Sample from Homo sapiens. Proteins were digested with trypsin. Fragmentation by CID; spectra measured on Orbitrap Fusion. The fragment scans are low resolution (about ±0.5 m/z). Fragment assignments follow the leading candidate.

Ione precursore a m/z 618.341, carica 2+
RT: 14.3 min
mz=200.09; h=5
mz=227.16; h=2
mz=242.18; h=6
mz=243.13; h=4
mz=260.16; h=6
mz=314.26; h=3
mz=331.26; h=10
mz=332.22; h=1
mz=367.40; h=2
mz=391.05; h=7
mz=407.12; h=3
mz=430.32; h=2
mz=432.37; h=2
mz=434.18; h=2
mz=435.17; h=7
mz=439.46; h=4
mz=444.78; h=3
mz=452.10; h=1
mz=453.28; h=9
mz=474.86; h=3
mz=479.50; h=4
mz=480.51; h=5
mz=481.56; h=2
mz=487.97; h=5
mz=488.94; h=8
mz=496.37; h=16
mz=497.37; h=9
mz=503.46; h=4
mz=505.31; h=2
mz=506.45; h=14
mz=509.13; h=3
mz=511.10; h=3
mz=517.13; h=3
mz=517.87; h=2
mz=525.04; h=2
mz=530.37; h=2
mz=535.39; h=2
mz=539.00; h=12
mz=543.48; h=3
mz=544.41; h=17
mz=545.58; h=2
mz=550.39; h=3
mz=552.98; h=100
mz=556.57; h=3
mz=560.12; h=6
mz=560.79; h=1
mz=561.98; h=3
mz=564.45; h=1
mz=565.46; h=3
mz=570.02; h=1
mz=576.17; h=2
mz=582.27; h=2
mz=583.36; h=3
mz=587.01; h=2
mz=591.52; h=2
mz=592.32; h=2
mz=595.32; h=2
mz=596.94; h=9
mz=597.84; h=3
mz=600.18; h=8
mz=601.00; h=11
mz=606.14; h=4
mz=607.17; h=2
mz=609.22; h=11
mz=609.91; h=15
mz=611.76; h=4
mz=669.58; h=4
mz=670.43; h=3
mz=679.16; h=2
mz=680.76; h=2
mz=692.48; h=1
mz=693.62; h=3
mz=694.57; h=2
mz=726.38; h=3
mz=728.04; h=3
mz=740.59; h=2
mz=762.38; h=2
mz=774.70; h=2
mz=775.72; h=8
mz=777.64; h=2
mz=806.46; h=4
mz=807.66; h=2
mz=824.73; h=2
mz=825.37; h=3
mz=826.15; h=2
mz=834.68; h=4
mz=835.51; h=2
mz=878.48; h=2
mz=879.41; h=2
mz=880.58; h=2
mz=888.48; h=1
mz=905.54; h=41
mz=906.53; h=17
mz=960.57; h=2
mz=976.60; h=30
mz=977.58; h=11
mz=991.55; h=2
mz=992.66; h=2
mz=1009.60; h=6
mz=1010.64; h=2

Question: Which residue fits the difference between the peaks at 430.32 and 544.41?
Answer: With a residue mass of 114.04, asparagine (N) matches the gap of 114.09.

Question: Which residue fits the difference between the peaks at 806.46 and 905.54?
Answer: The separation is 99.08, consistent with valine (V) at residue mass 99.07.

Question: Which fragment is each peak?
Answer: 552.98 (b10^2 or y10-H2O^2), 905.54 (b8), 976.60 (b9), 906.53 (b8 iso1), 544.41 (y5), 496.37 (y9-H2O^2), 977.58 (b9 iso1), 609.22 (precursor-H2O^2), 331.26 (y3), 453.28 (b8^2), 488.94 (b9^2), 242.18 (y2-H2O), 260.16 (y2), 1009.60 (y9), 806.46 (b7), 314.26 (y3-NH3), 430.32 (y4), 227.16 (b2), 880.58 (y8), 991.55 (y9-H2O), 1010.64 (y9 iso1), 545.58 (y5 iso1), 992.66 (y9-H2O iso1)

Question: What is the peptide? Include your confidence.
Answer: ILEAHQNVAQL [very high]

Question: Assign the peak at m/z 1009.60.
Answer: At m/z 1009.60 the ion is y9, which denotes the last 9 residues (EAHQNVAQL), charge 1+.

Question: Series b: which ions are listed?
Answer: b2, b7, b8 and b9.

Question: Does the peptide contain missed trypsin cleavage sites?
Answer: No missed sites.

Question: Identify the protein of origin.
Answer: Fermitin family homolog 3 (FERMT3, Q86UX7), residues 524 to 534.